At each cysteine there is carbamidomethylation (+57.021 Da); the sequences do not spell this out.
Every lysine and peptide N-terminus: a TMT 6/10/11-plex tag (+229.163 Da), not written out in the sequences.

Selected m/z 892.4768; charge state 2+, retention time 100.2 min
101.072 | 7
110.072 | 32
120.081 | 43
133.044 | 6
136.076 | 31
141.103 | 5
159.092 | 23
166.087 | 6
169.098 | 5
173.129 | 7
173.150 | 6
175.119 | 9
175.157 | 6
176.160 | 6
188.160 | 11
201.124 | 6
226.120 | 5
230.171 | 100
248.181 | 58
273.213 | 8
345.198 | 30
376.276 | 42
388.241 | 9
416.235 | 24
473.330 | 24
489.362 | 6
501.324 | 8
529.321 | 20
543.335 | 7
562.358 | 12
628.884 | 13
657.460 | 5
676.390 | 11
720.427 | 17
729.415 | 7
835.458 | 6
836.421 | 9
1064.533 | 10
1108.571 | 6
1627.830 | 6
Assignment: N[Deamidated]ALFCLDSAWK
How sure: confident
Theoretical neutral mass: 1782.9380 Da
Mass error: +0.6 ppm
Matched intensity: 58%
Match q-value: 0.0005
Measured neutral mass: 1782.939 Da
Peak labels: y1 (376.28); y2 (562.36); y4 (720.43); y5 (835.46); y7 (1108.57); b1 (345.20); b2 (416.24); b3 (529.32); b4 (676.39); b5 (836.42); b7 (1064.53); a2 (388.24); a3 (501.32); imm(F) (120.08); imm(C(cam)) (133.04); imm(W) (159.09); tag ion (230.17)

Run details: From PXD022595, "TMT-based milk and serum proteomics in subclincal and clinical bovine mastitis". The sample material stems from Bos taurus. Experimental condition: material: serum. Peptides were produced with trypsin as the protease. Spectrometer: Q Exactive.